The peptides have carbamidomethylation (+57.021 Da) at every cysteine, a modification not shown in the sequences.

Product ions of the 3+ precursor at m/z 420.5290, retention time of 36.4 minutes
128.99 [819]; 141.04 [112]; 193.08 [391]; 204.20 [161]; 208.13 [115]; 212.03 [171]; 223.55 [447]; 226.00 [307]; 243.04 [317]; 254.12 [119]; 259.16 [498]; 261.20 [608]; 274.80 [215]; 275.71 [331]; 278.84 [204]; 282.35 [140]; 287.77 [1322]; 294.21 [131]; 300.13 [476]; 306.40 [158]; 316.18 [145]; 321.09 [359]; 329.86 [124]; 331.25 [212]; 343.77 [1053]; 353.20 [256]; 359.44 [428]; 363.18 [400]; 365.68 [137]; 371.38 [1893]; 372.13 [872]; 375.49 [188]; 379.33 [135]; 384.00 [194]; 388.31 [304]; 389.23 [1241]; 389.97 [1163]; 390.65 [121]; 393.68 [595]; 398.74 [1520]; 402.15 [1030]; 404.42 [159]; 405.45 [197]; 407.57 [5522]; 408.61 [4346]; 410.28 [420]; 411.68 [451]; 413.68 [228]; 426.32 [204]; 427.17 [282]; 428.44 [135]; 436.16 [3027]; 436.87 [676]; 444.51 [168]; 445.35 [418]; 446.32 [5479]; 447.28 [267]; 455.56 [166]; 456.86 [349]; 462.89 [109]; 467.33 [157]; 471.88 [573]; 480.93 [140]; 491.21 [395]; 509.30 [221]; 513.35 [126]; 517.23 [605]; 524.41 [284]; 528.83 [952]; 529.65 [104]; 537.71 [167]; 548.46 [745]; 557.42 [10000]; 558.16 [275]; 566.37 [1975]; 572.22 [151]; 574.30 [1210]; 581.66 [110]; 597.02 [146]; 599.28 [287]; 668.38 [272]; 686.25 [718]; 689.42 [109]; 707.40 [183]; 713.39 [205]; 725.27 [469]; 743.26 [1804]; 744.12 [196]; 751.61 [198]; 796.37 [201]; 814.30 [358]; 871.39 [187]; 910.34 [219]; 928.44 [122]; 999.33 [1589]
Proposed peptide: [Gln->pyro-Glu]-QKGYGGDYFNK (85%)
Modifications: cyclisation to pyroglutamate on the N-terminus
Precursor error: +2.6 ppm
Explained intensity: 32%
Bond coverage: 4 of 10
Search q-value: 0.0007
Protein match: Retrovirus-related Pol polyprotein from transposon 17.6 (pol_1878, A0A8X6SEE7)
Organism: Trichonephila clavipes
Measured neutral mass: 1258.565 Da
Annotated peaks:
mz,ion
128.99,y(1)-H2O
259.16,b(5)++
261.20,y(2)
287.77,b(6)++
343.77,y(5)++
372.13,y(6)++
517.23,b(5)
557.42,b(10)++
574.30,b(6)
686.25,y(5)
743.26,y(6)
744.12,y(6) isotope
999.33,b(9)

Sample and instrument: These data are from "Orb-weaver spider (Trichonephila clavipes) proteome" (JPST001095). In terms of species, the sample is from Trichonephila clavipes. Sample conditions: material: dragline silk. Cleavage enzyme: trypsin. Measured on LTQ Orbitrap. Expect fragment mass errors of up to 0.5 m/z.